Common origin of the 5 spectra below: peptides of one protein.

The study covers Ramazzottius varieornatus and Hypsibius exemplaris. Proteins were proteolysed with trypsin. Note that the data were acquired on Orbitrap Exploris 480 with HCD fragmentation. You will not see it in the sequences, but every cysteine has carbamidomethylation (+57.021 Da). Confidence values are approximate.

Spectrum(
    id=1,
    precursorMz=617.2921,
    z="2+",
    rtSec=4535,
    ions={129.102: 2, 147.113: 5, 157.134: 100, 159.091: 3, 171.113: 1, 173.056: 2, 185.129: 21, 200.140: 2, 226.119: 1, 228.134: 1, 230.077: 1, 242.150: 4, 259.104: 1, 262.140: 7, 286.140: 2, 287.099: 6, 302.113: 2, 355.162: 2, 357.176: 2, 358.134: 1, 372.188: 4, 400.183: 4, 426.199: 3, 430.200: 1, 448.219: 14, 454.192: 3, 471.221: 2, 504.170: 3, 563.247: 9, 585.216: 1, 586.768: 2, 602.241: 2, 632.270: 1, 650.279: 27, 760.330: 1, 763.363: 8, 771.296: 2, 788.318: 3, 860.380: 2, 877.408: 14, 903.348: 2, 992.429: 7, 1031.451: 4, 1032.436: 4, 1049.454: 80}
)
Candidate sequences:
  AIGDNISDWDK (prob. 99%)
Identified fragments: y1 (147.113); y2 (262.140); y3 (448.219); y4 (563.247); y5 (650.279); y6 (763.363); y7 (877.408); y8 (992.429); y9 (1049.454); b2 (185.129); b3 (242.150); b4 (357.176); b5 (471.221); y1-18 (129.102); y5-18 (632.270); y7-17 (860.380); y9-18 (1031.451); y9-17 (1032.436); b5-17 (454.192); a2 (157.134); IG internal (171.113); GD internal (173.056); NI-28 internal (200.140); NI internal (228.134); DN internal (230.077); IGD internal (286.140); GDN internal (287.099); DW internal (302.113); IGDN internal (400.183); SDWD internal (504.170); immonium W (159.091)

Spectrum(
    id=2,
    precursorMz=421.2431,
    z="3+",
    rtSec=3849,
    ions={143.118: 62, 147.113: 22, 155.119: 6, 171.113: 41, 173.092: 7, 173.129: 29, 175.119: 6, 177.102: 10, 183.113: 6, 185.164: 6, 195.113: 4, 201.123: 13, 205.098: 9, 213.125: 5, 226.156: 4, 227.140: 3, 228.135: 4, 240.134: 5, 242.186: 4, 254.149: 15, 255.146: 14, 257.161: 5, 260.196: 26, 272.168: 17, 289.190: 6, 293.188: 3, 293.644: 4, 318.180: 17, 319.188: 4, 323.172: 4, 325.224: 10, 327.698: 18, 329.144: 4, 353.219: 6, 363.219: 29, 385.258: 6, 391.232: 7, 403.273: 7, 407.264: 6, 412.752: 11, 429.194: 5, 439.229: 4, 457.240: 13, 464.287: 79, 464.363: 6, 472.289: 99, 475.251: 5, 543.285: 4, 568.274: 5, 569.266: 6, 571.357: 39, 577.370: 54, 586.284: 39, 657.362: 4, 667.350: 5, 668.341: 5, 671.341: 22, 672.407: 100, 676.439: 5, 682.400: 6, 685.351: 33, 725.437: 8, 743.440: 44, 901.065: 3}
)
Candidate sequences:
  KQAEEVIGFLK (prob. 99%)
Identified fragments: y1 (147.113); y2 (260.196); y3 (407.264); y4 (464.287); y5 (577.370); y5^2 (289.190); y6 (676.439); b2 (257.161); b4 (457.240); b5 (586.284); b5^2 (293.644); b6 (685.351); y2-18 (242.186); b2-17 (240.134); b4-18 (439.229); b5-18 (568.274); IGF internal (318.180); QAE internal (329.144)

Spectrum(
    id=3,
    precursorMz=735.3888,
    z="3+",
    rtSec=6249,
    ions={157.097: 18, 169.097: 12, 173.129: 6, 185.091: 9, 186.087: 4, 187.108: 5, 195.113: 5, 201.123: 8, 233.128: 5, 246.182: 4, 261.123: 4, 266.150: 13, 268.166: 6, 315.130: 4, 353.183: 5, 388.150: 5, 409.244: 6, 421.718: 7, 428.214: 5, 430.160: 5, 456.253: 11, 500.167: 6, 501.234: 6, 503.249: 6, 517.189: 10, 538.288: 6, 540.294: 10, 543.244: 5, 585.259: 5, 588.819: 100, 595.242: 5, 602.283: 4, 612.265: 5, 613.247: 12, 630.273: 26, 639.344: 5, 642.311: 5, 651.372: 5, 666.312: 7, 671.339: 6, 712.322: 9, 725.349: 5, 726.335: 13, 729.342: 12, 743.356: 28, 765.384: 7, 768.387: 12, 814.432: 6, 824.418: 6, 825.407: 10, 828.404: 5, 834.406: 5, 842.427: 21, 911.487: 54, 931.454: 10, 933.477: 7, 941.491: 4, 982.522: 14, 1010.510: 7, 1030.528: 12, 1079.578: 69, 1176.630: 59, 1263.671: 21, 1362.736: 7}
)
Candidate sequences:
  LSDNAEIVVSPPAPYLEYVK (prob. 99%)
Identified fragments: y2 (246.182); y3 (409.244); y4 (538.288); y5 (651.372); y6 (814.432); y7 (911.487); y7^2 (456.253); y8 (982.522); y9 (1079.578); y9^2 (540.294); y10 (1176.630); y10^2 (588.819); y11 (1263.671); y12 (1362.736); b2 (201.123); b5 (501.234); b6 (630.273); b7 (743.356); b8 (842.427); b9 (941.491); b6-18 (612.265); b6-17 (613.247); b7-18 (725.349); b7-17 (726.335); b8-18 (824.418); b8-17 (825.407); b10-18 (1010.510); a2 (173.129); SP-28 internal (157.097); PA internal (169.097); SP internal (185.091); NA internal (186.087); VS internal (187.108); PP internal (195.113); PY-28 internal (233.128); PY internal (261.123); PPA internal (266.150); NAE internal (315.130); SPPA internal (353.183); NAEI internal (428.214); DNAE internal (430.160); PYLE internal (503.249); PYLEY internal (666.312); PAPYLE internal (671.339); PYLEYV internal (765.384)

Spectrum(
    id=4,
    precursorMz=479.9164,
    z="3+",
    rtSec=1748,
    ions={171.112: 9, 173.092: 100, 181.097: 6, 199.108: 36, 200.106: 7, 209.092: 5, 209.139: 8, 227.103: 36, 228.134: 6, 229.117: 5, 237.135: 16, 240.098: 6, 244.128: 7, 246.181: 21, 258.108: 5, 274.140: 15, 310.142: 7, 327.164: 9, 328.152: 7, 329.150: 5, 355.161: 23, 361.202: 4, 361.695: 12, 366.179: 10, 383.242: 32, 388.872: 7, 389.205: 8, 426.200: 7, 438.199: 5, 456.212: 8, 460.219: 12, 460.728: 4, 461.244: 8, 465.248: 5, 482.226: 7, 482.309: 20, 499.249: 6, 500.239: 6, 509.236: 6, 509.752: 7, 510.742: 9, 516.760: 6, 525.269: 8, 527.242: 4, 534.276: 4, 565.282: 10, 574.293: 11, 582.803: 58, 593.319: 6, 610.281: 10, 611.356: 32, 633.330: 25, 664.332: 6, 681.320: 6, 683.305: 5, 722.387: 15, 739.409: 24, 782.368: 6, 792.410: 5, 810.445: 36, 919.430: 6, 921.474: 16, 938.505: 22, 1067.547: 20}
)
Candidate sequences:
  TATPEQAQEVHVK (prob. 99%)
Identified fragments: y2 (246.181); y3 (383.242); y4 (482.309); y5 (611.356); y6 (739.409); y7 (810.445); y8 (938.505); y9 (1067.547); y9^2 (534.276); y10^2 (582.803); y10^3 (388.872); y11^2 (633.330); b2 (173.092); b3 (274.140); b5 (500.239); y6-17 (722.387); y6-18^2 (361.202); y6-17^2 (361.695); y8-17 (921.474); y8-17^2 (461.244); y9-18^2 (525.269); y10-17^2 (574.293); b5-18 (482.226); b6-18 (610.281); b7-18 (681.320); TP-28 internal (171.112); TP-18 internal (181.097); TP internal (199.108); PE-18 internal (209.092); VH-28 internal (209.139); PE internal (227.103); EV internal (229.117); VH internal (237.135); EQ-18 internal (240.098); EQ internal (258.108); TPE-18 internal (310.142); TPE internal (328.152); PEQ internal (355.161); EVH internal (366.179); PEQA internal (426.200); TPEQ internal (456.212); EVHV internal (465.248); y10^3 isotope (389.205)

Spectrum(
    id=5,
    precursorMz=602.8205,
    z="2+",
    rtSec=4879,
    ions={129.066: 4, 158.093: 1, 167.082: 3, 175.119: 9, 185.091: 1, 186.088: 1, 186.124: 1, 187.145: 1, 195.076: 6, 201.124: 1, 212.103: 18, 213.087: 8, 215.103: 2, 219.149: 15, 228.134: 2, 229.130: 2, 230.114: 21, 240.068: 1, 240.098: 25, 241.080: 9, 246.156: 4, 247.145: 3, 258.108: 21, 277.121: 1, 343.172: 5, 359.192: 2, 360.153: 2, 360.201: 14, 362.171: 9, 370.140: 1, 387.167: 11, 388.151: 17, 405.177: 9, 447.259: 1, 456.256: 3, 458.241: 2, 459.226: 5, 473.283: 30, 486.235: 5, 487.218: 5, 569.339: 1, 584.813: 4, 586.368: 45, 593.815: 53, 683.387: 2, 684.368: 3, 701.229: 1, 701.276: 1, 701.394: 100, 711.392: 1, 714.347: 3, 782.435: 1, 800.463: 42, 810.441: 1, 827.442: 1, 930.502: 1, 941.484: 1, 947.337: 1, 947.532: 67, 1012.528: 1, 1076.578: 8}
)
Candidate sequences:
  QEFVDIINAR (prob. 99%)
Identified fragments: y1 (175.119); y2 (246.156); y3 (360.201); y4 (473.283); y5 (586.368); y6 (701.394); y7 (800.463); y8 (947.532); y9 (1076.578); b2 (258.108); b3 (405.177); y1-17 (158.093); y2-17 (229.130); y3-17 (343.172); y4-17 (456.256); y5-17 (569.339); y6-18 (683.387); y6-17 (684.368); y8-17 (930.502); b2-18 (240.098); b2-17 (241.080); b3-18 (387.167); b3-17 (388.151); b4-18 (486.235); b4-17 (487.218); b6-18 (714.347); a2 (230.114); precursor-18^2 (593.815); NA internal (186.088); VD internal (215.103); FV-28 internal (219.149); IN internal (228.134); FV internal (247.145); EF internal (277.121); FVD internal (362.171)

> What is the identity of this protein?
Triosephosphate isomerase (RvY_15542-1, A0A1D1VWH4, Ramazzottius varieornatus).

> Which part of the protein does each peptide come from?
KQAEEVIGFLK (20-30), LSDNAEIVVSPPAPYLEYVK (34-53), AIGDNISDWDK (150-160), TATPEQAQEVHVK (176-188), QEFVDIINAR (235-244).

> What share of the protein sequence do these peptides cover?
27% of the protein: 65 of 245 residues.